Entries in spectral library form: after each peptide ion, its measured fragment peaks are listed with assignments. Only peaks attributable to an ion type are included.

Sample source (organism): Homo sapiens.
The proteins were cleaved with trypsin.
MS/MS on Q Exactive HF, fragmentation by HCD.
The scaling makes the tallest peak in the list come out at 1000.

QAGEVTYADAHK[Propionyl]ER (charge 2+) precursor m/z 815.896
productMz:1502.733; intensity:45; annotation:y13
productMz:1431.688; intensity:283; annotation:y12
productMz:1375.658; intensity:48; annotation:y11 13C
productMz:1374.661; intensity:48; annotation:y11
productMz:1245.624; intensity:395; annotation:y10
productMz:1146.556; intensity:1000; annotation:y9
productMz:1128.537; intensity:39; annotation:y9-H2O
productMz:1045.507; intensity:608; annotation:y8
productMz:917.403; intensity:41; annotation:b9-H2O
productMz:882.444; intensity:594; annotation:y7
productMz:811.407; intensity:335; annotation:y6
productMz:807.389; intensity:625; annotation:parent-NH3 2+
productMz:806.892; intensity:472; annotation:parent-H2O 2+
productMz:752.376; intensity:37; annotation:y13 2+ 13C
productMz:751.868; intensity:34; annotation:y13 2+
productMz:716.345; intensity:62; annotation:y12 2+
productMz:696.380; intensity:566; annotation:y5
productMz:679.351; intensity:37; annotation:y5-NH3
productMz:625.342; intensity:193; annotation:y4
productMz:623.314; intensity:61; annotation:y10 2+
productMz:573.781; intensity:100; annotation:y9 2+
productMz:569.259; intensity:148; annotation:b6-NH3
productMz:568.277; intensity:38; annotation:b6-H2O
productMz:523.257; intensity:77; annotation:y8 2+
productMz:488.284; intensity:155; annotation:y3
productMz:485.235; intensity:60; annotation:b5
productMz:468.211; intensity:91; annotation:b5-NH3
productMz:467.225; intensity:107; annotation:b5-H2O
productMz:457.242; intensity:33; annotation:a5
productMz:386.167; intensity:201; annotation:b4
productMz:369.139; intensity:334; annotation:b4-NH3
productMz:368.157; intensity:268; annotation:b4-H2O
productMz:357.177; intensity:63; annotation:int(AGEV)
productMz:304.162; intensity:79; annotation:y2
productMz:286.140; intensity:83; annotation:int(GEV)
productMz:258.108; intensity:102; annotation:int(AGE)
productMz:257.125; intensity:53; annotation:b3
productMz:240.096; intensity:41; annotation:b3-NH3
productMz:239.115; intensity:49; annotation:b3-H2O
productMz:201.124; intensity:64; annotation:int(VT)
productMz:200.103; intensity:213; annotation:b2
productMz:187.072; intensity:509; annotation:int(GE)
productMz:183.077; intensity:102; annotation:b2-NH3
productMz:182.093; intensity:130; annotation:b2-H2O
productMz:175.119; intensity:167; annotation:y1
productMz:172.108; intensity:177; annotation:a2
Certainty: 0.90

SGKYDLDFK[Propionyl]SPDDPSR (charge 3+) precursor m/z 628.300
productMz:1110.542; intensity:50; annotation:b9
productMz:957.463; intensity:97; annotation:y8
productMz:926.428; intensity:189; annotation:b8
productMz:908.420; intensity:51; annotation:b8-H2O
productMz:898.430; intensity:32; annotation:y15 2+
productMz:779.359; intensity:254; annotation:b7
productMz:773.344; intensity:821; annotation:y7
productMz:761.343; intensity:41; annotation:b7-H2O
productMz:756.323; intensity:30; annotation:y7-NH3
productMz:755.338; intensity:48; annotation:y7-H2O
productMz:686.311; intensity:864; annotation:y6
productMz:664.328; intensity:112; annotation:b6
productMz:622.630; intensity:28; annotation:parent-NH3 3+
productMz:589.258; intensity:164; annotation:y5
productMz:551.244; intensity:96; annotation:b5
productMz:474.231; intensity:279; annotation:y4
productMz:436.219; intensity:74; annotation:b4
productMz:419.231; intensity:50; annotation:int(FK[Propionyl]S)
productMz:418.213; intensity:37; annotation:b4-H2O
productMz:415.146; intensity:26; annotation:int(SPDD)
productMz:387.177; intensity:53; annotation:y7 2+
productMz:359.204; intensity:1000; annotation:y3
productMz:343.659; intensity:350; annotation:y6 2+
productMz:342.179; intensity:31; annotation:y3-NH3
productMz:332.197; intensity:46; annotation:int(FK[Propionyl])
productMz:328.114; intensity:53; annotation:int(PDD)
productMz:279.099; intensity:31; annotation:int(YD)
productMz:273.156; intensity:57; annotation:b3
productMz:272.162; intensity:65; annotation:int(K[Propionyl]S)
productMz:254.151; intensity:27; annotation:int(K[Propionyl]S-H2O)
productMz:213.088; intensity:36; annotation:int(PD)
productMz:186.124; intensity:43; annotation:int(GK)
productMz:185.093; intensity:47; annotation:int(SP)
productMz:175.120; intensity:92; annotation:y1
productMz:157.098; intensity:26; annotation:int(SP-CO)
productMz:136.076; intensity:59; annotation:Imm-Y
Certainty: 0.90

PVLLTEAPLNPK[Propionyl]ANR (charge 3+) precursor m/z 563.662
productMz:965.555; intensity:122; annotation:y8
productMz:868.500; intensity:89; annotation:y7
productMz:755.420; intensity:407; annotation:y6
productMz:724.432; intensity:292; annotation:b7
productMz:706.419; intensity:144; annotation:b7-H2O
productMz:696.429; intensity:71; annotation:a7
productMz:653.393; intensity:157; annotation:b6
productMz:641.377; intensity:1000; annotation:y5
productMz:635.377; intensity:58; annotation:b6-H2O
productMz:544.322; intensity:90; annotation:y4
productMz:483.284; intensity:59; annotation:y8 2+
productMz:423.299; intensity:86; annotation:b4
productMz:415.224; intensity:54; annotation:int(LTEA)
productMz:378.210; intensity:43; annotation:y6 2+
productMz:360.202; intensity:143; annotation:y3
productMz:325.188; intensity:190; annotation:int(PLN)
productMz:321.191; intensity:564; annotation:y5 2+
productMz:310.213; intensity:206; annotation:b3
productMz:282.183; intensity:51; annotation:int(PK[Propionyl])
productMz:211.145; intensity:78; annotation:int(PL)
productMz:197.130; intensity:159; annotation:b2
productMz:183.151; intensity:111; annotation:int(PL-CO)
productMz:175.120; intensity:287; annotation:y1
productMz:169.135; intensity:129; annotation:a2
Certainty: 0.90